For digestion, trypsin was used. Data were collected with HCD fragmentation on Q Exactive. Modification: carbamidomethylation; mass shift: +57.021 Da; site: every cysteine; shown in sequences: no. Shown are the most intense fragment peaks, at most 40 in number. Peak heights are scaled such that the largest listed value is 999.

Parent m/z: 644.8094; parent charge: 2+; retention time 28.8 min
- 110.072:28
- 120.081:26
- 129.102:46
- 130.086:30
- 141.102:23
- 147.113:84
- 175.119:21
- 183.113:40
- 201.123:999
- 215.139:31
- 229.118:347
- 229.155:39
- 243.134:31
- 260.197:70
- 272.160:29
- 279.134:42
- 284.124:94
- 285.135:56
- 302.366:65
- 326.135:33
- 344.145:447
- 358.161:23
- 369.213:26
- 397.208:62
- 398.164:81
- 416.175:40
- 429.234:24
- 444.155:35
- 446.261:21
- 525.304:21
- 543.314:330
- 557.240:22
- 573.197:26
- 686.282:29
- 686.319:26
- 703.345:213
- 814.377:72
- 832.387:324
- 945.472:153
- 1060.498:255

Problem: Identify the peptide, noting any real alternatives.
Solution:
1. DLDIECPGEIK 0.99

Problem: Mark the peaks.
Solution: 201.12 is a2; 344.15 is b3; 229.12 is b2; 543.31 is y5; 832.39 is y7; 1060.50 is y9; 703.35 is y6; 945.47 is y8; 284.12 is int PGE; 147.11 is y1; 814.38 is y7-H2O; 260.20 is y2; 397.21 is int PGEI; 129.10 is y1-H2O; 444.16 is int ECPG; 326.14 is b3-H2O; 215.14 is int IE-CO; 243.13 is int IE; 130.09 is y1-NH3; 272.16 is y5++; 686.32 is y6-NH3; 429.23 is y4-NH3; 358.16 is int DIE; 446.26 is y4; 525.30 is y5-H2O

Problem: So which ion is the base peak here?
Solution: The ion a2 accounts for m/z 201.123: the first 2 residues (DL), charge 1+, minus CO.

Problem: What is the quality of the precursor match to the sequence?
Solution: The calculated value is m/z 644.8081, and the resulting error is +2.0 ppm.

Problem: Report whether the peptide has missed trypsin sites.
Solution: The peptide contains none.

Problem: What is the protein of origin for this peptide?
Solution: Ribonuclease G (C3928_11690, A0A2S6EX17), residues 30 to 40; it is shared, with other genes numbering 5.